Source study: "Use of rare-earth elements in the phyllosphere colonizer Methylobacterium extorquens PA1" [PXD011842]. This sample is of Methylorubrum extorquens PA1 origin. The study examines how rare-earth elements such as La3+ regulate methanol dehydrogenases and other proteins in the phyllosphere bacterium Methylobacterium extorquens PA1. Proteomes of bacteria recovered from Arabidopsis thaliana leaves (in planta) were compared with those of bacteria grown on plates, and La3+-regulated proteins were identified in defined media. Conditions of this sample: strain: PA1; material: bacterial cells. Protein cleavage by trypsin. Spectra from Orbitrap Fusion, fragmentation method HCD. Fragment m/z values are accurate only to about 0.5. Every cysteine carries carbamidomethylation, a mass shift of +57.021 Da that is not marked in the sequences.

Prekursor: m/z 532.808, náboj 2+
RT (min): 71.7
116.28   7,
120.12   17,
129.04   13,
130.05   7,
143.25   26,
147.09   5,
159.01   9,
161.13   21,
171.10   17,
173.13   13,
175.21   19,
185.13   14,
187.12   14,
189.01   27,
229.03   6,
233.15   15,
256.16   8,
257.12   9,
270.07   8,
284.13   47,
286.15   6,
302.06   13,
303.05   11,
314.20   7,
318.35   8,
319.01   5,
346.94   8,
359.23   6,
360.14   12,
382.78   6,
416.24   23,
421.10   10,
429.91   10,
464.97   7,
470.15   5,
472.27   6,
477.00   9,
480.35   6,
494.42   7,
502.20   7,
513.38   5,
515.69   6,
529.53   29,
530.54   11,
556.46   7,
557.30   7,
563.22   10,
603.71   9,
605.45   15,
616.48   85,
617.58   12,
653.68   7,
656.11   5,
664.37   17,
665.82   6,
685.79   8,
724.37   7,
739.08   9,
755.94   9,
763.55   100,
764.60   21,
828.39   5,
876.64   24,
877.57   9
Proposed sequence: STLFSLIQR
Match probability: 99%
Lower-ranked matches: none
PTMs: none | Elemental formula: C48H81N13O14 | Monoisotopic mass: 1063.6026 Da | Share of listed intensity explained: 54% | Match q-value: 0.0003 | Precursor neutral mass: 1063.601 Da
What each peak is: y1 +R = 175.21; y3 +IQ = 416.24; y4 +L = 529.53; y5 +S = 616.48; y6 +F = 763.55; y7 +L = 876.64; b2 +ST = 189.01; b3 +L = 302.06; y2-NH3 = 286.15; b2-H2O = 171.10; b3-H2O = 284.13; a2 = 161.13; immonium F = 120.12; y4 M+1 = 530.54; y5 M+1 = 617.58; y6 M+1 = 764.60; y7 M+1 = 877.57